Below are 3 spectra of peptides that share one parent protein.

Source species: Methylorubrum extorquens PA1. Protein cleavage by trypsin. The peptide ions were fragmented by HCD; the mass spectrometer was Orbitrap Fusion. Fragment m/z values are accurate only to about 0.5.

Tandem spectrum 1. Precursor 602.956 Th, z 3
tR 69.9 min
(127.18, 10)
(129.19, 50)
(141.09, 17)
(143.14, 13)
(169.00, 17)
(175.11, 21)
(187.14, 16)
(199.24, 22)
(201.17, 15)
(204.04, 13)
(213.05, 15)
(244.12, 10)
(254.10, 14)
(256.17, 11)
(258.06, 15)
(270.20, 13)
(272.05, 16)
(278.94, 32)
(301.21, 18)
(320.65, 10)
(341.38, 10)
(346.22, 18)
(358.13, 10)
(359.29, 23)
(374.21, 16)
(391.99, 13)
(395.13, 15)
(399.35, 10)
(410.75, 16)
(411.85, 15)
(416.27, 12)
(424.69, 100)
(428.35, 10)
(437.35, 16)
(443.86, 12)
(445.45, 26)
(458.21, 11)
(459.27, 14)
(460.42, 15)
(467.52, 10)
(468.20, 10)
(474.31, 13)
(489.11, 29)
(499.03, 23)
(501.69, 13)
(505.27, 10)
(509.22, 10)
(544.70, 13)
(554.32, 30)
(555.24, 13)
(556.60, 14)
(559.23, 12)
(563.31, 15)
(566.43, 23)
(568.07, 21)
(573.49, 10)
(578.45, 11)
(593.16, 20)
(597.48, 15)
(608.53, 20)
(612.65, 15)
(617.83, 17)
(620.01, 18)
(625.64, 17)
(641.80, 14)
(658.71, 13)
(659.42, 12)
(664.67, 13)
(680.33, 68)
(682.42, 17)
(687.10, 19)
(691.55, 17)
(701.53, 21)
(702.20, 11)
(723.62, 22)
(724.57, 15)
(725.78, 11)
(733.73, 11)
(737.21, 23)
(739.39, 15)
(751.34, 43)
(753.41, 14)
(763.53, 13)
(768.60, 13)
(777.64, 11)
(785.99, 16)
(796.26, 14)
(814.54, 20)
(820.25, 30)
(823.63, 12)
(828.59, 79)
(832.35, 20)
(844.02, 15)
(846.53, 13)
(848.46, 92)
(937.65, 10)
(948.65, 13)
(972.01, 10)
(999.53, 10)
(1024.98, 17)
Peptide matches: {"LVC[Carbamidomethyl]SITDGIPAQDMMR": "firm, 99%"}
Fragment ions: {"y7++": 424.69, "y7": 848.46, "y5": 680.33, "y6": 751.34, "y1": 175.11, "y11++": 617.83, "y3": 437.35, "b2": 213.05, "b8": 846.53}

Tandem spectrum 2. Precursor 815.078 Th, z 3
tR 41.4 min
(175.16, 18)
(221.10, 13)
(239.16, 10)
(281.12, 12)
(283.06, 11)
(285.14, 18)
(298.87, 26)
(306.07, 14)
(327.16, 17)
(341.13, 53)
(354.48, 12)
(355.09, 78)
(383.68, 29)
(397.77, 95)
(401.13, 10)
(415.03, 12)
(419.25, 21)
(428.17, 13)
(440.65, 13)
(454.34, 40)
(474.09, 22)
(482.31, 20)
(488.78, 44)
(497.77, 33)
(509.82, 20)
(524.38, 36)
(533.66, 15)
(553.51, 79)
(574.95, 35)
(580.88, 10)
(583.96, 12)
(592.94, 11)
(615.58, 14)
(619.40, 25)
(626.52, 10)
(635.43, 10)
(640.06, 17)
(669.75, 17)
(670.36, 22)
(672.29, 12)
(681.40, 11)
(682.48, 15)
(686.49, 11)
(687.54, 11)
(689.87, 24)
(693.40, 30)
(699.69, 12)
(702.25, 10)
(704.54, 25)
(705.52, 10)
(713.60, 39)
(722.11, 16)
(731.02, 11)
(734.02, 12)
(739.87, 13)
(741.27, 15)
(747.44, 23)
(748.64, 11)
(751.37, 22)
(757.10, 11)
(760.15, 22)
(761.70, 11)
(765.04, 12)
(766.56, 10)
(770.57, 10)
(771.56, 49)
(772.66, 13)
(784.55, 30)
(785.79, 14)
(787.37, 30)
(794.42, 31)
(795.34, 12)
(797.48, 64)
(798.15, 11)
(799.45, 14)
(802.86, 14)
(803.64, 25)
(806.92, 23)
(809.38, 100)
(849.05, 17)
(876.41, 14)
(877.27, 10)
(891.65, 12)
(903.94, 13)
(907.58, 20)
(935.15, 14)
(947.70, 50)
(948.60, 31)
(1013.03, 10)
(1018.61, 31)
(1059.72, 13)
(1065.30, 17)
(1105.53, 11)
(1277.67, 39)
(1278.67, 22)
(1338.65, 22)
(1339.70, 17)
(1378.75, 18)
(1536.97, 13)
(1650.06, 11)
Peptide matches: {"RMGHAGAIISATGDSAAEKAEIMR": "firm, 99%"}
Fragment ions: {"parent-H2O+++": 809.38, "b8++": 397.77, "y10++ or b5": 553.51, "b7++": 341.13, "y8": 947.70, "b9++ or a4": 454.34, "y12": 1277.67, "b15++": 713.60, "b12-H2O++": 574.95, "b10++": 497.77, "b8": 794.42, "y9": 1018.61, "b17++": 784.55, "y5": 619.40, "b15-H2O++": 704.54, "y13++": 689.87, "y6": 747.44, "b14": 1338.65, "y12 iso1": 1278.67, "y3": 419.25, "b4": 482.31, "y9++": 509.82, "b9": 907.58, "y13": 1378.75, "y1": 175.16, "b14 iso1": 1339.70, "b18++": 849.05, "y7": 876.41, "b8 iso1": 795.34, "b12++": 583.96, "b7": 681.40, "y10": 1105.53, "y6 iso1": 748.64, "y7 iso1": 877.27, "b21++": 1013.03}

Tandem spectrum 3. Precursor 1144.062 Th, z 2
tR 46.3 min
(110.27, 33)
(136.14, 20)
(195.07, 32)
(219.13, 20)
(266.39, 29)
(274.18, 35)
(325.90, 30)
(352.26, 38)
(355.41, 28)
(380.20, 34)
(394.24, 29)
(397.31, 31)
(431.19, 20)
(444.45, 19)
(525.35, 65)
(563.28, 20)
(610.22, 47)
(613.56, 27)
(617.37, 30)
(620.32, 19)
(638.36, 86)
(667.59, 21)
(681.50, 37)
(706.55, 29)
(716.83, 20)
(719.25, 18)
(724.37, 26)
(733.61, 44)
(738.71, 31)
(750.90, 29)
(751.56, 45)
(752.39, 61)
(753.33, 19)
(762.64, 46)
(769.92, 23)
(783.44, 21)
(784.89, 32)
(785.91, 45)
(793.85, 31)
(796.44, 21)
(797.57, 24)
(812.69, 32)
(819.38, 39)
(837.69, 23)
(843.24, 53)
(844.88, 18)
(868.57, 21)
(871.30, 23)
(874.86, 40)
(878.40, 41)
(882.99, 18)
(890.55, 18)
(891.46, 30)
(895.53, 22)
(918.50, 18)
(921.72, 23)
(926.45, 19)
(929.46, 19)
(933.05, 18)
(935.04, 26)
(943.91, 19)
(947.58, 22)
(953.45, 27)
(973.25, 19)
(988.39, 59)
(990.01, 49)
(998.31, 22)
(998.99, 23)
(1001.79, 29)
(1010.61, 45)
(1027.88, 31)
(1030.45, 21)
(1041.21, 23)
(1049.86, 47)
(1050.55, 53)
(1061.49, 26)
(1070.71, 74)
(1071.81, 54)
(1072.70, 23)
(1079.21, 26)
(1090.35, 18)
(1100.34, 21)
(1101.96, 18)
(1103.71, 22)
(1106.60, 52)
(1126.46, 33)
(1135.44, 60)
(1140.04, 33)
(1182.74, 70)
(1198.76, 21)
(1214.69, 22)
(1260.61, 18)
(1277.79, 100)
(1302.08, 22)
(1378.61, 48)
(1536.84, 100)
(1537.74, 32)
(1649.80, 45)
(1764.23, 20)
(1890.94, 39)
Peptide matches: {"MGHAGAIISATGDSAAEKAEIMR": "firm, 99%"}
Fragment ions: {"y12": 1277.79, "y15": 1536.84, "b7": 638.36, "b13": 1182.74, "b6": 525.35, "parent-H2O++": 1135.44, "y13": 1378.61, "y16": 1649.80, "b8": 751.56, "b11": 1010.61, "b8-H2O": 733.61, "y19": 1890.94, "immonium H": 110.27, "y15 iso1": 1537.74, "b4": 397.31, "b10-H2O": 891.46, "b16++": 706.55, "b20++": 935.04, "y8": 947.58, "b7-H2O": 620.32, "y12-NH3": 1260.61}

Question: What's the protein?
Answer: Succinate--CoA ligase [ADP-forming] subunit alpha (mtkB, A0A1S1P988).

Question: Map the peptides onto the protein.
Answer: LVCSITDGIPAQDMMR (92-107), RMGHAGAIISATGDSAAEKAEIMR (248-271), MGHAGAIISATGDSAAEKAEIMR (249-271).

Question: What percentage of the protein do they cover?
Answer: Sequence coverage is 14% (40 of 296 residues).